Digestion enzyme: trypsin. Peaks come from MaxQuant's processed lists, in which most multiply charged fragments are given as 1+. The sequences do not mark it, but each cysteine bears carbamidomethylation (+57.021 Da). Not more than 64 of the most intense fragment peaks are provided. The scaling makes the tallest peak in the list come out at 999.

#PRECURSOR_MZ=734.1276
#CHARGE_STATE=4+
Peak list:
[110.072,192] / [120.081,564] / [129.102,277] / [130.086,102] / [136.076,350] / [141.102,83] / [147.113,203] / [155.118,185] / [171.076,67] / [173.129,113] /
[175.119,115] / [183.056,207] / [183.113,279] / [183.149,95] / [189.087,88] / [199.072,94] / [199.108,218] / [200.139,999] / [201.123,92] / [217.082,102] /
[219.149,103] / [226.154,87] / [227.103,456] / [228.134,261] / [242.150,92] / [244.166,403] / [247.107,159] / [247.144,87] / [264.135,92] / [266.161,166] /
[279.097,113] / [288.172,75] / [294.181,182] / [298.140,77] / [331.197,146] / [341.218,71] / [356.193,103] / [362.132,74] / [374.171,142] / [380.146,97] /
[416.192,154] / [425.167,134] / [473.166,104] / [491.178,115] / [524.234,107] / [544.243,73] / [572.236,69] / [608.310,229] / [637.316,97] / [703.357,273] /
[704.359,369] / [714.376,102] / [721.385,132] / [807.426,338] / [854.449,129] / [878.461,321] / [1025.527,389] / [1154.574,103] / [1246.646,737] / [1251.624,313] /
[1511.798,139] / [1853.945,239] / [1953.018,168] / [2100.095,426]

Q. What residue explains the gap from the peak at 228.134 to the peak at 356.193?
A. The two peaks differ by 128.059; this matches glutamine (Q), residue mass 128.059.

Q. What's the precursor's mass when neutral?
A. 2932.481 Da, the result of (m/z minus 1.00728) times 4.

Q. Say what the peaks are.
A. 110.072 is immonium H | 120.081 is immonium F | 129.102 is y1-H2O | 130.086 is y1-NH3 | 136.076 is immonium Y | 147.113 is y1 | 173.129 is internal TV-CO | 183.113 is internal TV-H2O | 189.087 is internal DT-CO | 199.072 is internal DT-H2O | 199.108 is internal PE-CO | 200.139 is a2 | 201.123 is internal TV | 217.082 is internal DT | 219.149 is internal VF-CO | 226.154 is y2-H2O | 227.103 is internal PE | 228.134 is b2 | 242.150 is internal LQ | 244.166 is y2 | 247.144 is internal VF | 266.161 is internal HK | 279.097 is internal YD | 331.197 is y3 | 341.218 is internal LLN | 356.193 is b3 | 362.132 is internal YDT-H2O | 380.146 is internal YDT | 608.310 is y5 | 704.359 is y6-NH3 | 721.385 is y6 | 1246.646 is y10 | 1511.798 is y12 | 1853.945 is y15 | 1953.018 is y16 | 2100.095 is y17

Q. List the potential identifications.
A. NLQYDTVFVNLDHKPEWLLNYSPK (99%)